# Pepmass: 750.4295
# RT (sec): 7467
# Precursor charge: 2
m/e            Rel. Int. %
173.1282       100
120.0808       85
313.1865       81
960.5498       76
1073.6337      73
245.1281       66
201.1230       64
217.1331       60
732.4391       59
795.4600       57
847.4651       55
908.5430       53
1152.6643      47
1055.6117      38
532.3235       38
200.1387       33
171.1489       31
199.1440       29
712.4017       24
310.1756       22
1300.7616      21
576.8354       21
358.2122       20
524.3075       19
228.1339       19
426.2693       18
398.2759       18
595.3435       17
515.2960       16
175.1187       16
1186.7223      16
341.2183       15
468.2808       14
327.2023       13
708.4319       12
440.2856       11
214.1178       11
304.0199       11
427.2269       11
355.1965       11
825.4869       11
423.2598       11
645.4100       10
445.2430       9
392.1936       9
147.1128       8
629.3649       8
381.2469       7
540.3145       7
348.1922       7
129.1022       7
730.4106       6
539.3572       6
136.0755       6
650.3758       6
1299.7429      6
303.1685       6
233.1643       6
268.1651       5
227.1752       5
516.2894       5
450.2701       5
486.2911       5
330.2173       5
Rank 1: SIFPFISLATIYK
Certainty: 0.99
Alternatives: none in contention
Monoisotopic mass: 1498.8436 Da; Precursor mass error: +0.6 ppm; Bonds covered: 11 of 12; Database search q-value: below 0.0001; From protein: Peroxide stress regulator (HCBAA847_0182, A0AAI8QFZ8); Species: Helicobacter cinaedi; Precursor neutral mass: 1498.844 Da
Assigned peaks: 147.1128: y1+ +K; 310.1756: y2+ +Y; 423.2598: y3+ +I; 524.3075: y4+ +T; 595.3435: y5+ +A; 708.4319: y6+ +L; 795.4600: y7+ +S; 908.5430: y8+ +I; 1055.6117: y9+ +F; 1152.6643: y10+ +P; 576.8354: y10++; 1299.7429: y11+ +F; 650.3758: y11++; 201.1230: b2+ +SI; 348.1922: b3+ +F; 445.2430: b4+ +P; 129.1022: y1-H2O+; 173.1282: a2+; 358.2122: int(IFP); 392.1936: int(FPF); 629.3649: int(PFISLA); 120.0808: Imm-F; 136.0755: Imm-Y

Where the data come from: The biological material was derived from Helicobacter cinaedi CCUG 18818 = ATCC BAA-847. Sample conditions: strain: ATCC BAA-847. The digesting enzyme was trypsin. Spectra from Q Exactive HF.